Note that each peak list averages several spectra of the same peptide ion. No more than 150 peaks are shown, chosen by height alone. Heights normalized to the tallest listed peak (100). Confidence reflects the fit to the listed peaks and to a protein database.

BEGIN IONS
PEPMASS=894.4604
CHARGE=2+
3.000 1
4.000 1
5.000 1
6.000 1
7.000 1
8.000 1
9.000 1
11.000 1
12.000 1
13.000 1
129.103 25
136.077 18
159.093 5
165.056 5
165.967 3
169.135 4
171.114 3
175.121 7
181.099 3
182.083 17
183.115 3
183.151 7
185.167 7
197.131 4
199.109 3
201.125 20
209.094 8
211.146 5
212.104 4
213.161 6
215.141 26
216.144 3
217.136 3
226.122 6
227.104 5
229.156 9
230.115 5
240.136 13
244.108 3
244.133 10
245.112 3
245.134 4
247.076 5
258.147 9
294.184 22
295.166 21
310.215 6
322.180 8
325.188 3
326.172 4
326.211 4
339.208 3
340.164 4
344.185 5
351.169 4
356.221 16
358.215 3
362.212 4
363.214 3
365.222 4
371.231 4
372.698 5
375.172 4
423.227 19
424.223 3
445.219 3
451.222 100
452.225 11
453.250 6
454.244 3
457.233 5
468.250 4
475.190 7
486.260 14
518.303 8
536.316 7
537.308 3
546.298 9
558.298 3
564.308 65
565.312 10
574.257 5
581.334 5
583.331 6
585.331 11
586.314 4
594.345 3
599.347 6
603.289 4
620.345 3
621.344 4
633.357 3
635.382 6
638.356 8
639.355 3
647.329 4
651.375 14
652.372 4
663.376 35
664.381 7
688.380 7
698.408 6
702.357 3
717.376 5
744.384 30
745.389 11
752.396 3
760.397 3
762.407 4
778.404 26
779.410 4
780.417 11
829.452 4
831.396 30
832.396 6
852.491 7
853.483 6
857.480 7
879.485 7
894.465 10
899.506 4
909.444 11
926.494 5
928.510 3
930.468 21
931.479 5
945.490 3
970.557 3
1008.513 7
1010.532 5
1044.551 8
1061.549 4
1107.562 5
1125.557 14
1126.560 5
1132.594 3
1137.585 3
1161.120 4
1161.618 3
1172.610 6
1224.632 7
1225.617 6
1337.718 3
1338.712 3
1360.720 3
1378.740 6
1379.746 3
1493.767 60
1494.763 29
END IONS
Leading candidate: Q[Gln->pyro-Glu]PLELVDMVEKLDLY
Est. probability: 99%
Modifications: cyclisation to pyroglutamate on Q1; Calculated monoisotopic mass: 1786.9063 Da; Share of listed intensity explained: 58%; Backbone bonds with an ion: 12 of 14; Order not shown by the fragments: Q1-P2, K11-L12
Marked peaks:
- y1, 182.083
- y2, 295.166
- y5, 651.375
- y6, 780.417
- y7, 879.485
- y8, 1010.532
- y9, 1125.557
- y10, 1224.632
- y11, 1337.718
- b2, 209.094
- b3, 322.180
- b4, 451.222
- b5, 564.308
- b6, 663.376
- b7, 778.404
- b8, 909.444
- b9, 1008.513
- b12, 1378.740
- b13, 1493.767
- y6-H2O, 762.407
- b5-H2O, 546.298
- b7-H2O, 760.397
- b12-H2O, 1360.720
- a2, 181.099
- a3, 294.184
- a4, 423.227
- a5, 536.316
- a6, 635.382
- precursor++, 894.465
- internal PL-CO, 183.151
- internal LV-CO, 185.167
- internal PL, 211.146
- internal LV, 213.161
- internal EK-H2O, 240.136
- internal DM, 247.076
- internal EK, 258.147
- internal LEL, 356.221
- internal EKL, 371.231
- internal VDMV, 445.219
- internal ELVD, 457.233
- internal DMVE, 475.190
- internal EKLD, 486.260
- imm Y, 136.077
- a4 iso1, 424.223
- b4 iso1, 452.225
- b5 iso1, 565.312
- y5 iso1, 652.372
- b6 iso1, 664.381
- b7 iso1, 779.410
- y9 iso1, 1126.560
- y10 iso1, 1225.617
- y11 iso1, 1338.712
- b12 iso1, 1379.746
- b13 iso1, 1494.763

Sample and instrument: The sample was prepared from Escherichia coli. Acquired with HCD fragmentation.